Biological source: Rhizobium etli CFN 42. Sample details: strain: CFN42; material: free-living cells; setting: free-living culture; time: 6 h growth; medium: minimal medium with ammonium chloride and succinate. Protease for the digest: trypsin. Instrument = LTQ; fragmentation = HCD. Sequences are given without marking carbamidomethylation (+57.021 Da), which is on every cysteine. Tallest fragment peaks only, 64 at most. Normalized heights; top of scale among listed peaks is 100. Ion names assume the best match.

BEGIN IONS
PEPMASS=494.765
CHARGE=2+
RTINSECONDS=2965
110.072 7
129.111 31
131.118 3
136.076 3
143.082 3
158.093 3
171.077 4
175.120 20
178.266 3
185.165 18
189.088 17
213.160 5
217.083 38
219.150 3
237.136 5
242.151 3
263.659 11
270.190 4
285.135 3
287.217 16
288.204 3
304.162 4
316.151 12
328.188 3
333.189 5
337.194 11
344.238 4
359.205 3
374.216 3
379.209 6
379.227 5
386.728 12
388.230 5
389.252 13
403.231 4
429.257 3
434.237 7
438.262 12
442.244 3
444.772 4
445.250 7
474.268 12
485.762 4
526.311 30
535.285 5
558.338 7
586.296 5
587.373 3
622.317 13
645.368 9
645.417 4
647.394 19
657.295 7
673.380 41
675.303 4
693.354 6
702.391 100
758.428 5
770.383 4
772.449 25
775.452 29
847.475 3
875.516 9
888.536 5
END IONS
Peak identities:
- 175.120: y1 +R
- 288.204: y2 +L
- 389.252: y3 +T
- 526.311: y4 +H
- 263.659: y4++
- 673.380: y5 +F
- 337.194: y5++
- 772.449: y6 +V
- 386.728: y6++
- 217.083: b2 +SE
- 316.151: b3 +V
- 158.093: y1-NH3
- 328.188: y5-H2O++
- 442.244: y7-H2O++
- 189.088: a2
- 485.762: parent-H2O++
- 110.072: Imm-H
Best candidate: SEVFHTLR
Estimated confidence: confident
Calculated mass: 987.5138 Da
Explained intensity: 37%
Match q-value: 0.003
Observed mass: 987.515 Da